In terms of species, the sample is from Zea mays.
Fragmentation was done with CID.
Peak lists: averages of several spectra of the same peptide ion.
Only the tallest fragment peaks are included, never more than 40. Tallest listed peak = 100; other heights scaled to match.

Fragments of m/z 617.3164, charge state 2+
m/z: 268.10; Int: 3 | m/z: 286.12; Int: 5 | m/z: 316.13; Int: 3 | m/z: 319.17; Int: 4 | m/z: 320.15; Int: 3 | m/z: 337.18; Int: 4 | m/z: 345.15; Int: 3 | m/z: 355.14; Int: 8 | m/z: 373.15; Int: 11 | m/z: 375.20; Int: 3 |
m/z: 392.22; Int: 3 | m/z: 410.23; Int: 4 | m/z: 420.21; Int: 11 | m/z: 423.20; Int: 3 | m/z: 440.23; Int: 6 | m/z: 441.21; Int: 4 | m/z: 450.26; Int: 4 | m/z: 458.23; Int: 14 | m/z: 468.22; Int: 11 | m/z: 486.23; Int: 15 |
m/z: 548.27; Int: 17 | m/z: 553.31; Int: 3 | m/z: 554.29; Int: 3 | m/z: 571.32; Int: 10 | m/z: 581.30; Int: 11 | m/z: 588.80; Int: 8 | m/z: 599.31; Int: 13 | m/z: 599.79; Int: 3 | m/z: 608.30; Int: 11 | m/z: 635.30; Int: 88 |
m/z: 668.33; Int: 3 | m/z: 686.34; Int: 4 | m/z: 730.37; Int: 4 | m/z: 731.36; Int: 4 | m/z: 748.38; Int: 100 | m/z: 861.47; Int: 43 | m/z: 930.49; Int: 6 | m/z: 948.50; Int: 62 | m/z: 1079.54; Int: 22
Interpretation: GPMSLLSQTGSR (confident)
Calculated mass: 1232.6183 Da
Peak assignments: 319.17 [y3], 420.21 [y4], 548.27 [y5], 635.30 [y6], 748.38 [y7], 861.47 [y8], 948.50 [y9], 1079.54 [y10], 588.80 [y11²⁺], 286.12 [b3], 373.15 [b4], 486.23 [b5], 599.31 [b6], 686.34 [b7], 730.37 [y7-H2O], 731.36 [y7-NH3], 930.49 [y9-H2O], 268.10 [b3-H2O], 355.14 [b4-H2O], 468.22 [b5-H2O], 581.30 [b6-H2O], 668.33 [b7-H2O], 345.15 [a4], 458.23 [a5], 571.32 [a6], 608.30 [parent-H2O²⁺], 316.13 [int. PMS]